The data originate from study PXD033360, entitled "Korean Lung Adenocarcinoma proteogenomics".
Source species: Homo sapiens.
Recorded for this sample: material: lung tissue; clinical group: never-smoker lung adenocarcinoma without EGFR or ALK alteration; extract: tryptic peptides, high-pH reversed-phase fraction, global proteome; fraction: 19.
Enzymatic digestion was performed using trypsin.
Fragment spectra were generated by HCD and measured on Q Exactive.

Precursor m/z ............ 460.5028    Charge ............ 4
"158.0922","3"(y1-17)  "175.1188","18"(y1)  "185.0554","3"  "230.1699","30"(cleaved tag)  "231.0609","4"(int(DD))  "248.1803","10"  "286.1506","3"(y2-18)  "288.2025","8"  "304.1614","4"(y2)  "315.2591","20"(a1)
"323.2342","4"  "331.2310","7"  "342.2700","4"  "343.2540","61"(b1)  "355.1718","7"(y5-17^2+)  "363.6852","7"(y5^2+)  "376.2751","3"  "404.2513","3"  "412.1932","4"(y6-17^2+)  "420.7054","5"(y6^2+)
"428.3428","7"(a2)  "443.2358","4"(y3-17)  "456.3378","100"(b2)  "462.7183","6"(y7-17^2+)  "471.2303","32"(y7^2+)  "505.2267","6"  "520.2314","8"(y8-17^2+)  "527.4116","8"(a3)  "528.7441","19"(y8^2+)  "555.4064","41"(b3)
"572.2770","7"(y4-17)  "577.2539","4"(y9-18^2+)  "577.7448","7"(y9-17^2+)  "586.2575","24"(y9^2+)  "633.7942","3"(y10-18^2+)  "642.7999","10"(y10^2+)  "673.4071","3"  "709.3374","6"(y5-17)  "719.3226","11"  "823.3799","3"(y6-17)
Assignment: [+229.1629]-ILVLDDTNHERER
Probability correct: 99%
Other possibilities: none
Formula: C75[13C]4H132N23[15N]O26 | Theoretical neutral mass: 1837.9849 Da | Precursor error: -1.5 ppm | Share of listed intensity explained: 88% | Backbone bonds with an ion: 10 of 12 | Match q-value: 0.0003 | Source protein: 2',3'-cyclic-nucleotide 3'-phosphodiesterase (CNP, P09543) | Protein positions: 118-130 | Taxon: Homo sapiens | Order not shown by the fragments: H9-R11